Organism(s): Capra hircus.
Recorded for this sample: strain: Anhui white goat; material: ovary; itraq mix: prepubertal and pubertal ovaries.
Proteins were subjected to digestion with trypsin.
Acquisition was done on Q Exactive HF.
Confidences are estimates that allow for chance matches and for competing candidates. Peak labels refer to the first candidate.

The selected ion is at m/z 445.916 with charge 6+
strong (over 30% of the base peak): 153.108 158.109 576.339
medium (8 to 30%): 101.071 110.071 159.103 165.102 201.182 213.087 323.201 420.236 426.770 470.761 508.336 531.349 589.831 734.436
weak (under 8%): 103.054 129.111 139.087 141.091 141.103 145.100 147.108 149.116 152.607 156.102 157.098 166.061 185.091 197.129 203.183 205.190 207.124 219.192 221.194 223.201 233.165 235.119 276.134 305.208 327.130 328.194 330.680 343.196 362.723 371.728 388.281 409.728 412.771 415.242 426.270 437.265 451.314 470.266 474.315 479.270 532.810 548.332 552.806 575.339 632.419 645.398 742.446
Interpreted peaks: 451.314 [y1]; 508.336 [y2]; 645.398 [y3]; 323.201 [y3²⁺]; 742.446 [y4]; 371.728 [y4²⁺]; 415.242 [y5²⁺]; 479.270 [y6²⁺]; 552.806 [y7²⁺]; 420.236 [b1]; 426.770 [b2²⁺]; 532.810 [b4²⁺]; 589.831 [b5²⁺]; 470.266 [y6-H2O²⁺]; 470.761 [y6-NH3²⁺]; 327.130 [int. PDN]; 101.071 [imm Q]; 110.071 [imm H]; 305.208 [intact tag]
Peptide matches:
* [+304.2054]-DK[+304.2054]PDNFQLFQSPHGK[+304.2054], 0.99
Modifications: an iTRAQ 8-plex tag on the N-terminus, an iTRAQ 8-plex tag on K2 and an iTRAQ 8-plex tag on K15
Molecular formula: C100[13C]21H188N31[15N]3O33
Monoisotopic mass: 2669.4694 Da
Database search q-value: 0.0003
Order not fixed by the main ion series: P3-D4, F6-L8